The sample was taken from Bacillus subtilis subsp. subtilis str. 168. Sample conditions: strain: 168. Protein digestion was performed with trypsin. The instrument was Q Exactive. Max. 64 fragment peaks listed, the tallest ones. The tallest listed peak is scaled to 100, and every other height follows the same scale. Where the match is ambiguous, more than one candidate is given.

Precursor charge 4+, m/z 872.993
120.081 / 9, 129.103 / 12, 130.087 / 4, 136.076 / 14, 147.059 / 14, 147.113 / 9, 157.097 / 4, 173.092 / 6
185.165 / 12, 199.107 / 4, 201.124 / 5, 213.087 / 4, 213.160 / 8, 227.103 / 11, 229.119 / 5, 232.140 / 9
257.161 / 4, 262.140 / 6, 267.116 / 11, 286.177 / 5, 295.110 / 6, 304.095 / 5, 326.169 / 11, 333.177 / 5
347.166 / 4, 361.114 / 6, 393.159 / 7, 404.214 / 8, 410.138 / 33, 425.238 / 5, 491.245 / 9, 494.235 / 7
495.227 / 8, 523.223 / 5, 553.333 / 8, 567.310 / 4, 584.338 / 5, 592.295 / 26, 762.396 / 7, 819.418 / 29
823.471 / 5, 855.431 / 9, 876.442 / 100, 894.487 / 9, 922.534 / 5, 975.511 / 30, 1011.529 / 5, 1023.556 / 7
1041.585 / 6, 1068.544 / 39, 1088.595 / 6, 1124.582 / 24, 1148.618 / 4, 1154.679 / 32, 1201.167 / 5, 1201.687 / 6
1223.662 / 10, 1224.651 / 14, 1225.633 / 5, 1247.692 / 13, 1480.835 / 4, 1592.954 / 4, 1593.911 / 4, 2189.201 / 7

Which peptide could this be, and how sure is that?
TAIAGGIKLDTLPEVIQQKPDLVIVGGGITSAADK (99%)

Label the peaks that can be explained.
y1-H2O (129.103) | y1-NH3 (130.087) | y1 (147.113) | int. VG (157.097) | b2 (173.092) | int. VI-CO (185.165) | int. PE-CO (199.107) | int. LD-CO (201.124) | int. PD (213.087) | int. VI (213.160) | int. PE (227.103) | int. LD (229.119) | int. QK (257.161) | y2 (262.140) | b3 (286.177) | int. PEV (326.169) | y3 (333.177) | y4 (404.214) | int. PDLV (425.238) | y5 (491.245) | int. PEVIQ (567.310) | b7 (584.338) | y6 (592.295) | y8 (762.396) | y9 (819.418) | y10 (876.442) | b10-H2O (922.534) | y11 (975.511) | b11 (1041.585) | y12 (1088.595) | b12 (1154.679) | b21 (2189.201)

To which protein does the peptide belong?
3-hexulose-6-phosphate synthase (hxlA, P42405), residues 162 to 196.

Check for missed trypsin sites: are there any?
No cut occurred after K8, so the count is 1.

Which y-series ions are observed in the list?
y1, y2, y3, y4, y5, y6, y8, y9, y10, y11 and y12.

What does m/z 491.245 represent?
m/z: 491.245 | Ion: y5 | Description: the last 5 residues (SAADK), charge 1+